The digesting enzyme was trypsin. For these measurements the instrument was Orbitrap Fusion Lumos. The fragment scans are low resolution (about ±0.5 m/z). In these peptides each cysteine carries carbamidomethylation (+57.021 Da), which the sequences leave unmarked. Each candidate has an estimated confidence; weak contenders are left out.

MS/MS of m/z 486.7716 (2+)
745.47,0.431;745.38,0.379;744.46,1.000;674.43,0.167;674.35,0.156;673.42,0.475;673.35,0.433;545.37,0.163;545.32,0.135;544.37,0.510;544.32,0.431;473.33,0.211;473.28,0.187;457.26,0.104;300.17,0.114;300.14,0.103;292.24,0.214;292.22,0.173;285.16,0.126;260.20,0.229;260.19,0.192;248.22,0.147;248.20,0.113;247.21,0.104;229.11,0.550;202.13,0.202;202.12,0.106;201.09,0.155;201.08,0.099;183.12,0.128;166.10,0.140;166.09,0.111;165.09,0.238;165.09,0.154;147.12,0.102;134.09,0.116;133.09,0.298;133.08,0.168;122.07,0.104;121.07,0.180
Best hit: DLAEAGGVLK (0.99)
Modifications: none; Calculated monoisotopic mass: 971.5288 Da; Share of listed intensity explained: 44%; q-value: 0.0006; Precursor neutral mass: 971.529 Da
Assigned peaks: 147.12: y1, 260.20: y2, 473.33: y5, 544.37: y6, 673.42: y7, 744.46: y8, 229.11: b2, 300.17: b3, 201.09: a2, 545.32: y6 isotope, 674.35: y7 isotope, 745.38: y8 isotope